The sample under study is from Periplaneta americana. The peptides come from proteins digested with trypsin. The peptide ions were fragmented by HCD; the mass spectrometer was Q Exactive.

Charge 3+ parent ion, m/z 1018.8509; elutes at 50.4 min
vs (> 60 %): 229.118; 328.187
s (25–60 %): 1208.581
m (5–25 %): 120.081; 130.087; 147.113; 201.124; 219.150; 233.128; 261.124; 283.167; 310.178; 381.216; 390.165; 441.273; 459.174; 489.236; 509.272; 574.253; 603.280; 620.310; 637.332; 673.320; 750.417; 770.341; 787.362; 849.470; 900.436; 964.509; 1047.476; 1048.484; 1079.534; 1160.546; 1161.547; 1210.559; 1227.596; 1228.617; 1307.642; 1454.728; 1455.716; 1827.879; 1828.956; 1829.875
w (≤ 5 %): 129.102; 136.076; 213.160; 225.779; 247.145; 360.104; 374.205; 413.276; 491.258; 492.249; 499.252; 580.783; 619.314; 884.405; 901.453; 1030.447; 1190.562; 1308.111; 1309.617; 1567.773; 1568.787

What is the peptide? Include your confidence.
DLVLPSPYEVNPYLFVEDDVIQQAYK
Chance of being right: 99%

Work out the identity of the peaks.
imm F 120.081, y1-H2O+ 129.102, y1-NH3+ 130.087, imm Y 136.076, y1+ 147.113, a2+ 201.124, internal LV 213.160, internal FV-CO 219.150, b2+ 229.118, internal PY-CO 233.128, internal FV 247.145, internal PY 261.124, y2+ 310.178, b3+ 328.187, internal EDD 360.104, internal PYL 374.205, y3+ 381.216, internal PYE 390.165, a4+ 413.276, b4+ 441.273, internal VEDD 459.174, internal PYEV 489.236, y4-NH3+ 492.249, y4+ 509.272, internal PSPYE 574.253, internal PYEVN 603.280, y5-NH3+ 620.310, y5+ 637.332, internal PSPYEV 673.320, y6+ 750.417, y7+ 849.470, y8+ 964.509, y9+ 1079.534, y10-H2O+ 1190.562, y10+ 1208.581, y11+ 1307.642, y12+ 1454.728, y13+ 1567.773, y13+ iso1 1568.787, b16-H2O+ 1828.956

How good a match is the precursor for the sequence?
Expected m/z 1018.8497; deviation +1.1 ppm.

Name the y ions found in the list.
y1, y2, y3, y4, y5, y6, y7, y8, y9, y10, y11, y12 and y13.

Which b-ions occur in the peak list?
b2, b3 and b4.

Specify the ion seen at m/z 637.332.
At m/z 637.332 the ion is y5+, which denotes the last 5 residues (QQAYK), charge 1+.